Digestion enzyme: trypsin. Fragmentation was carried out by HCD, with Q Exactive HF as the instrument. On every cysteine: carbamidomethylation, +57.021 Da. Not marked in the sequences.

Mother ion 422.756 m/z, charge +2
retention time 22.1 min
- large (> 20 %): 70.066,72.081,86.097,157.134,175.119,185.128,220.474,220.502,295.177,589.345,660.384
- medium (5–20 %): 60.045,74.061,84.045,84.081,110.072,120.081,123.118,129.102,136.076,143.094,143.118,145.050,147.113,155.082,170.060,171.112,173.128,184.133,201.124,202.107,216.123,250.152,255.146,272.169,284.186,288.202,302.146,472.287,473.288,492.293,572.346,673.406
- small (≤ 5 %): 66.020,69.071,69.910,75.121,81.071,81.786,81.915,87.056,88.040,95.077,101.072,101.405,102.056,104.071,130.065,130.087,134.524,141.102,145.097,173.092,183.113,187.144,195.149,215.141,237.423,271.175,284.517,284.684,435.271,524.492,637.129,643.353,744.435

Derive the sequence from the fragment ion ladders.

The neutral mass calculated from the precursor m/z 422.756 and charge 2+ is 843.497 Da.

y-ion ladder, read starting at the C-terminus, from H2O plus a proton (19.018):
y1 175.119: +156.101 = R
y2 288.202: +113.083 = L/I
y3 435.271: +147.069 = F
y4 492.293: +57.022 = G
y5 589.345: +97.052 = P
y6 660.384: +71.039 = A
Step from the last y ion to MH+: 184.12 = tentatively A + L/I, order unknown

That gives [gap 184.12]APGFLR; these steps do not settle the rest. L stands for leucine or isoleucine, which have the same mass.

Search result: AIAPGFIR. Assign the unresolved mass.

184.12 Da is AI, whose residues add up to 184.121.
The peptide's calculated mass is 843.497 Da.

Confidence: confident, 99%
Fragment matches: 86.097 immonium L/I, 157.134 a2, 185.128 b2, 295.177 y5^2, 70.066 immonium P, 589.345 y5, 660.384 y6, 175.119 y1, 120.081 immonium F, 492.293 y4, 288.202 y2, 155.082 int(PG), 435.271 y3, 271.175 y2-NH3, 643.353 y6-NH3